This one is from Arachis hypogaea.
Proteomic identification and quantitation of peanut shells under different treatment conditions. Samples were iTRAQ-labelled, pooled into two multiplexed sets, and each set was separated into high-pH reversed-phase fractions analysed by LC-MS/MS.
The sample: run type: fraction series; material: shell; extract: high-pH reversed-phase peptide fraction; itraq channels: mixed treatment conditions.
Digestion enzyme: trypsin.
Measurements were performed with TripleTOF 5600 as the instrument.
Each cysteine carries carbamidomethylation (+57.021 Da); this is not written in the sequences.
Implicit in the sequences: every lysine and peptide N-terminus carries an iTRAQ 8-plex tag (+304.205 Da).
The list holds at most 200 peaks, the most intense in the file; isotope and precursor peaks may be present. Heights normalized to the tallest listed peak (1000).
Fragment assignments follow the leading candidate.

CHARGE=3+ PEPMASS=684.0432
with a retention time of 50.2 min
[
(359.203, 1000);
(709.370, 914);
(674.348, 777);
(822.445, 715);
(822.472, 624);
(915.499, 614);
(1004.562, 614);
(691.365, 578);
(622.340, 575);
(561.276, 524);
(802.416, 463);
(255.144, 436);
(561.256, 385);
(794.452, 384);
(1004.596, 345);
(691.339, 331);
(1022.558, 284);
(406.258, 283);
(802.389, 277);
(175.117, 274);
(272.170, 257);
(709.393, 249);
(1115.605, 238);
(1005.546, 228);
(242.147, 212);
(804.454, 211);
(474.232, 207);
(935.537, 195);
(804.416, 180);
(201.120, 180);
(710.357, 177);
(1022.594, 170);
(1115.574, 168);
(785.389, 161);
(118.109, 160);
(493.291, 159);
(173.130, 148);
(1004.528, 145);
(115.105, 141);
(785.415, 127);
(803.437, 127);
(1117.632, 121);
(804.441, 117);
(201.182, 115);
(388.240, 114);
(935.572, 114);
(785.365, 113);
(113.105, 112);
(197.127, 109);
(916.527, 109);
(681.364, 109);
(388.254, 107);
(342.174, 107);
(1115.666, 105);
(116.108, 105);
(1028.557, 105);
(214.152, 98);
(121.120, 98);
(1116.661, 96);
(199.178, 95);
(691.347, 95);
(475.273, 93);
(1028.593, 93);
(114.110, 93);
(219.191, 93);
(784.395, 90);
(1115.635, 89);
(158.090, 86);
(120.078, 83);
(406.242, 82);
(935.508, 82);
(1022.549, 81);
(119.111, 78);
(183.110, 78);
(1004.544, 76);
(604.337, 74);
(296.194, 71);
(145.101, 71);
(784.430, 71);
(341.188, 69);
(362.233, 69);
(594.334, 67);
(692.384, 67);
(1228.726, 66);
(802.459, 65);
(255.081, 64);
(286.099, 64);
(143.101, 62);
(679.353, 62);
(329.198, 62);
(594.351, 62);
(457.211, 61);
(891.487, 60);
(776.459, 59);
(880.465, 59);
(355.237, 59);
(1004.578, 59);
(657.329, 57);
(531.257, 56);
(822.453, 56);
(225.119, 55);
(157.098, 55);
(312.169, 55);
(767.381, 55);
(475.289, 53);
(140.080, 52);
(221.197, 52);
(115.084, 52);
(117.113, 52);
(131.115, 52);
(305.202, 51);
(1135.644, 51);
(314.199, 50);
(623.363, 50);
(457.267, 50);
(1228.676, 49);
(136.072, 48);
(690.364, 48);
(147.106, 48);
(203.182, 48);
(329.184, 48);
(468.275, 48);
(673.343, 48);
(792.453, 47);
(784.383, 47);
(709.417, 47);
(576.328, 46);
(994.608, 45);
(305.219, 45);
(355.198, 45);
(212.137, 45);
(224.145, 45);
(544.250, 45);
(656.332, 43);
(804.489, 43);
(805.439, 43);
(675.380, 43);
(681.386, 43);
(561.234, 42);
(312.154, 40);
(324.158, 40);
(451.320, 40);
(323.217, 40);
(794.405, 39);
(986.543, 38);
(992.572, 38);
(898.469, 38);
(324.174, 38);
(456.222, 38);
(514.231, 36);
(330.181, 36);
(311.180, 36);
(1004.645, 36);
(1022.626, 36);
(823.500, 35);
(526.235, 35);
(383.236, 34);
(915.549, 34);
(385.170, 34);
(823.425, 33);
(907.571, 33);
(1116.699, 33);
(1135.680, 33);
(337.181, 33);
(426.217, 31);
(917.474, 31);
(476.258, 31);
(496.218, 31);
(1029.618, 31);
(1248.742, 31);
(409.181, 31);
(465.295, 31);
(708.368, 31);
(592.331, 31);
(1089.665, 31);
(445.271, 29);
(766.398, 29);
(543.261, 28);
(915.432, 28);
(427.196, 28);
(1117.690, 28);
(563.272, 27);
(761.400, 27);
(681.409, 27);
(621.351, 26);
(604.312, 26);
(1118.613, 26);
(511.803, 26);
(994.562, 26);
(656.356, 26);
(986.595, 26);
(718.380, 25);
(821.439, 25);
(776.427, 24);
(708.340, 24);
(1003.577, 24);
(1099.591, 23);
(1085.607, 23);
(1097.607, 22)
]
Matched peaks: 175.117 is y1 | 272.170 is y2 | 359.203 is y3 | 474.232 is y4 | 561.256 is y5 | 674.348 is y6 | 802.416 is y7 | 915.499 is y8 | 1028.557 is y9 | 1115.605 is y10 | 1228.676 is y11 | 406.258 is b1 | 493.291 is b2 | 622.340 is b3 | 709.370 is b4 | 822.453 is b5 | 935.537 is b6 | 1022.558 is b7 | 1135.644 is b8 | 1248.742 is b9 | 158.090 is y1-NH3 | 255.144 is y2-NH3 | 341.188 is y3-H2O | 342.174 is y3-NH3 | 456.222 is y4-H2O | 457.211 is y4-NH3 | 543.261 is y5-H2O | 656.332 is y6-H2O | 657.329 is y6-NH3 | 784.395 is y7-H2O | 785.389 is y7-NH3 | 898.469 is y8-NH3 | 1097.607 is y10-H2O | 475.289 is b2-H2O | 604.312 is b3-H2O | 691.347 is b4-H2O | 804.454 is b5-H2O | 1004.562 is b7-H2O | 1117.632 is b8-H2O | 465.295 is a2 | 594.334 is a3 | 794.452 is a5 | 329.184 is int QLS | 113.105 is reporter ion | 114.110 is reporter ion | 115.105 is reporter ion | 116.108 is reporter ion | 117.113 is reporter ion | 118.109 is reporter ion | 119.111 is reporter ion | 121.120 is reporter ion
ID: TSESLLSLLQLSDSPR, probability 99%
Monoisotopic mass: 2049.1261 Da
Mass error: -8.9 ppm
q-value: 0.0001
Protein: (+)-neomenthol dehydrogenase (Ahy_A02g009446, A0A445EH43)
Position in protein: 388-403
Precursor neutral mass: 2049.108 Da